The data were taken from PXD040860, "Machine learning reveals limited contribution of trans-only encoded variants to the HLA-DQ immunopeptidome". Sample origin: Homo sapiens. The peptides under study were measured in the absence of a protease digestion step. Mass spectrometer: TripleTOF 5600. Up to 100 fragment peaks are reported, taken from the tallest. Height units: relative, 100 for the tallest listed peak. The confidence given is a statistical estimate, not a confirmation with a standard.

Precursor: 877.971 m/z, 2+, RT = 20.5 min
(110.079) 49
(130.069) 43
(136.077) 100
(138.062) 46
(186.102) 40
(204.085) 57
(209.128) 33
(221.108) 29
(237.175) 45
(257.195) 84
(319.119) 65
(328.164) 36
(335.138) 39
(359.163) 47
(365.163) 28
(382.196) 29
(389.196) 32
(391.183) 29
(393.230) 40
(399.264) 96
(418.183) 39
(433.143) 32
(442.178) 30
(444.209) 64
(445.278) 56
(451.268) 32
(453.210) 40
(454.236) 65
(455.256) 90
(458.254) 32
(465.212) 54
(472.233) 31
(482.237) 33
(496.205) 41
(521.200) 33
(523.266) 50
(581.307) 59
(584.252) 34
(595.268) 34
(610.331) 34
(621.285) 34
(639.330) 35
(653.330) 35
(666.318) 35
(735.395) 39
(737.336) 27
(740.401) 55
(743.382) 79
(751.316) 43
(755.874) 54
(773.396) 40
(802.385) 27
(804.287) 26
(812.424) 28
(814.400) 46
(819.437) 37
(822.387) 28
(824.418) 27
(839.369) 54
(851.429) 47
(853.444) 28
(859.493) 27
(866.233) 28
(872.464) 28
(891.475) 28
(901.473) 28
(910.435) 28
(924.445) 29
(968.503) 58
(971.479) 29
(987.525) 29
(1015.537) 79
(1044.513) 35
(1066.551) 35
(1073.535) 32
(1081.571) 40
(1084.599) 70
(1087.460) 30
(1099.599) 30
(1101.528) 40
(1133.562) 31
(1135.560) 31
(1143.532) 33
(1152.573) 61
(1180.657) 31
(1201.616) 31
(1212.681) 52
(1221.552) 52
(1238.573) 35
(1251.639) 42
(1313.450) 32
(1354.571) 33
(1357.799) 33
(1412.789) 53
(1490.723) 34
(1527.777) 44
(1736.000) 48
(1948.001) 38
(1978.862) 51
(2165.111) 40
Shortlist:
#1 NLDTVKGSSLHVGSDLL, confident
Modified residues: none; Formula: C75H127N21O27; Matched intensity: 17%; Bonds covered: 11 of 16; Species: Homo sapiens; Precursor neutral mass: 1753.927 Da
Fragment assignments: 740.401 -> y7; 853.444 -> y8; 1084.599 -> y11; 1212.681 -> y12; 1412.789 -> y14; 1527.777 -> y15; 444.209 -> b4; 1015.537 -> b10; 1152.573 -> b11; 1251.639 -> b12; 755.874 -> b15^2; 812.424 -> b16^2; 1066.551 -> y11-H2O; 1135.560 -> b11-NH3